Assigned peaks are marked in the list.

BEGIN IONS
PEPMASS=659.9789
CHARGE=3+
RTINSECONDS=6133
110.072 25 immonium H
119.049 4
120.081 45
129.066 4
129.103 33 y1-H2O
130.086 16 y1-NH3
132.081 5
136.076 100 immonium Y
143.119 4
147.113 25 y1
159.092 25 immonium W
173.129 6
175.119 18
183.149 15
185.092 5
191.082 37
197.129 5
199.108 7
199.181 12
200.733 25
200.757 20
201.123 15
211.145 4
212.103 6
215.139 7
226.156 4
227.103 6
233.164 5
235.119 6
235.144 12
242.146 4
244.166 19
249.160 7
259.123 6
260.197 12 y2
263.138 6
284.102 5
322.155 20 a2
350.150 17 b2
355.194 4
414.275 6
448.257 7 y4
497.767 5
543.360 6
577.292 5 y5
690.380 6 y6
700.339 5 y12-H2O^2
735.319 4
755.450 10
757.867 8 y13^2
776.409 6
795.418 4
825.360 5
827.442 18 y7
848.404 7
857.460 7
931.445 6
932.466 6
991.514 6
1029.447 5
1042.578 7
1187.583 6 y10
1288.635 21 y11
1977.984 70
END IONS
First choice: YWNPETC[Carbamidomethyl]SLHIEGMLK
How sure: confident
Modifications: carbamidomethylation on C7; Chemical formula: C88H132N22O26S2; Calculated monoisotopic mass: 1976.9125 Da; Matched intensity: 42%; Species: Apis mellifera; Residues the ladder does not order: Y1-W2, P4-E5, C7-L9, G13-M14

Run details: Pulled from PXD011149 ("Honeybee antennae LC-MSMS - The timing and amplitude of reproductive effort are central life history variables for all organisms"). The sample was prepared from Apis mellifera. Enzymatic digestion was performed using trypsin. The peptides were measured on Q Exactive.